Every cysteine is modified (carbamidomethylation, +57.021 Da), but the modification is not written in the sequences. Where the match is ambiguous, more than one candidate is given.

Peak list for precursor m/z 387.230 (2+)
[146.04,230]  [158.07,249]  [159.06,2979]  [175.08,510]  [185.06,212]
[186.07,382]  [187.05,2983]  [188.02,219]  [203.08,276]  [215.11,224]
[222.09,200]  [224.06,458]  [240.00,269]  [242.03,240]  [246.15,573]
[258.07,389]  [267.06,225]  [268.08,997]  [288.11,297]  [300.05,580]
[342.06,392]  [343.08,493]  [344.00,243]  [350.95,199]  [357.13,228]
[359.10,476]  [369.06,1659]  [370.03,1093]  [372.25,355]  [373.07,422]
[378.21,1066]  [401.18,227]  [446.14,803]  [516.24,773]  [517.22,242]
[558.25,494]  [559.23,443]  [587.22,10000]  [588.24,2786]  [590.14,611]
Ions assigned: 175.08 is y1 | 288.11 is y2 | 401.18 is y3 | 516.24 is y4 | 587.22 is y5 | 187.05 is b2 | 258.07 is b3 | 373.07 is b4 | 158.07 is y1-NH3 | 240.00 is b3-H2O | 159.06 is a2 | 378.21 is prec-H2O 2+ | 517.22 is y4 iso1 | 588.24 is y5 iso1
Peptide matches:
* SVAN[+0.9840]IIR (99%)
Modifications: deamidation on N4 | Monoisotopic mass: 772.4443 Da | Bonds covered: 5 of 6 | Protein: Chromosome partition protein MukB (mukB, Q8XDG0) | Protein positions: 1239-1245 | Protein's organism: Escherichia coli | Measured neutral mass: 772.445 Da | Residues whose order the peaks leave open: S1-V2

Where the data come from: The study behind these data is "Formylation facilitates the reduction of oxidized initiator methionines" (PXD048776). The sample was obtained from Escherichia coli. The sample: method: C18 nanoLC, Orbitrap Fusion Lumos, positive mode, DDA CID. Cleavage enzyme: trypsin. MS/MS fragmentation: CID. Fragment masses are of low resolution, good to about 0.5 m/z.